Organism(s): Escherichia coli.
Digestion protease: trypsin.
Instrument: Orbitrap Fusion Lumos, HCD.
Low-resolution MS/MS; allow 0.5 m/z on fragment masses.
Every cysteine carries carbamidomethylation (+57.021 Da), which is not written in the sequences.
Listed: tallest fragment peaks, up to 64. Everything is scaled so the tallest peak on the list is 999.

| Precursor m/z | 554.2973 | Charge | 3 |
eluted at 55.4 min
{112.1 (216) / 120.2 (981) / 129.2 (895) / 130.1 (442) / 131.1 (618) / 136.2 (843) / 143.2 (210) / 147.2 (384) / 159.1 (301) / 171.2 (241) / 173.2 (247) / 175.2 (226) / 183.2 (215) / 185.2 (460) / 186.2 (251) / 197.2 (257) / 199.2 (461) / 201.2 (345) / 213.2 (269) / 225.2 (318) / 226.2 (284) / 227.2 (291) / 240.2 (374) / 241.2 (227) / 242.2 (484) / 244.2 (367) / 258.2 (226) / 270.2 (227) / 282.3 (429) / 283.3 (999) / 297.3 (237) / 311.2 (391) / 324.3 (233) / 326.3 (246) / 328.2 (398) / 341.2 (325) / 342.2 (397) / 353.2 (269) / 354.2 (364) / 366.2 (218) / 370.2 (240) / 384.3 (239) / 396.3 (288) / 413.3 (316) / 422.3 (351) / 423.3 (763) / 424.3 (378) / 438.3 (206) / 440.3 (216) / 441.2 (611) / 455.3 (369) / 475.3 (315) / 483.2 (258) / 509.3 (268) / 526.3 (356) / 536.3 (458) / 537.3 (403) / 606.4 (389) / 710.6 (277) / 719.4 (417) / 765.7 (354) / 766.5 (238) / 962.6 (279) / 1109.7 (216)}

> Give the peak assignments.
120.2 imm. F | 129.2 y1-H2O | 136.2 imm. Y | 147.2 y1 | 242.2 b2 | 283.3 y7+++ | 475.3 y4 | 606.4 y5 | 710.6 y11++ | 719.4 y6 | 962.6 y8 | 1109.7 y9

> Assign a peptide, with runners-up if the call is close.
LQYFFDKLMTNLK (prob. 99%)

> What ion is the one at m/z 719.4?
mz=719.4; ion=y6; description=the last 6 residues (LMTNLK), charge 1+

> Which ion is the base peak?
m/z 283.3 is y7+++: the last 7 residues (KLMTNLK), charge 3+.

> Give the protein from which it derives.
Hydrogenase-1 large chain (hyaB, P0ACD8), residues 466 to 478.

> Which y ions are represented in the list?
y1, y4, y5, y6, y7, y8, y9 and y11.